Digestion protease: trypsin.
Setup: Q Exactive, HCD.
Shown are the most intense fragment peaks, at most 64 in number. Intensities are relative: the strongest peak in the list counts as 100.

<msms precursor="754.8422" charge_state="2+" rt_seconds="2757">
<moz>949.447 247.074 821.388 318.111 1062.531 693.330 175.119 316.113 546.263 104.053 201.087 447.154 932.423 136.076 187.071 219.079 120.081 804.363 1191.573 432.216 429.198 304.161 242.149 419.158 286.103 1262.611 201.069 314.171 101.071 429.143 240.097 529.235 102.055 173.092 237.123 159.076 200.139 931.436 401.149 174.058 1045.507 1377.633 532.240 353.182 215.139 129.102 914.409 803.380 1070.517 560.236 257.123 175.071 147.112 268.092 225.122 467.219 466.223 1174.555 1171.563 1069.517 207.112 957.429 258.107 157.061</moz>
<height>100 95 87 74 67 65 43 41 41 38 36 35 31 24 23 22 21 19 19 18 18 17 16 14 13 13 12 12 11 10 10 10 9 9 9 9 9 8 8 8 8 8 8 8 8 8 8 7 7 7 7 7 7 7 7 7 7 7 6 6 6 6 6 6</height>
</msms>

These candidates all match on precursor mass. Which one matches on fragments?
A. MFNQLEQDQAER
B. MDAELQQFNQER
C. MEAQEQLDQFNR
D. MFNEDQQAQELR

Chosen: B (MDAELQQFNQER). A count of matched b and y ions gives 3 for A, 15 for B, 2 for C and 2 for D.

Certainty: secure, 99%
Fragment matches: 101.071 (immonium Q), 102.055 (immonium E), 104.053 (immonium M), 120.081 (immonium F), 159.076 (DA-CO internal), 173.092 (AE-CO internal), 175.119 (y(1)+), 187.071 (DA internal), 201.087 (AE internal), 219.079 (a(2)+), 240.097 (QE-H2O internal), 242.149 (LQ internal), 247.074 (b(2)+), 257.123 (QQ internal), 258.107 (QE internal), 304.161 (y(2)+), 314.171 (AEL internal), 316.113 (DAE internal), 318.111 (b(3)+), 419.158 (a(4)+), 429.143 (b(4)-H2O+), 429.198 (DAEL internal), 432.216 (y(3)+), 447.154 (b(4)+), 466.223 (y(7)-H2O++), 529.235 (y(4)-NH3+), 532.240 (a(5)+), 546.263 (y(4)+), 560.236 (b(5)+), 693.330 (y(5)+), 803.380 (y(6)-H2O+), 804.363 (y(6)-NH3+), 821.388 (y(6)+), 931.436 (y(7)-H2O+), 932.423 (y(7)-NH3+), 949.447 (y(7)+), 1045.507 (y(8)-NH3+), 1062.531 (y(8)+), 1174.555 (y(9)-NH3+), 1191.573 (y(9)+), 1262.611 (y(10)+), 1377.633 (y(11)+)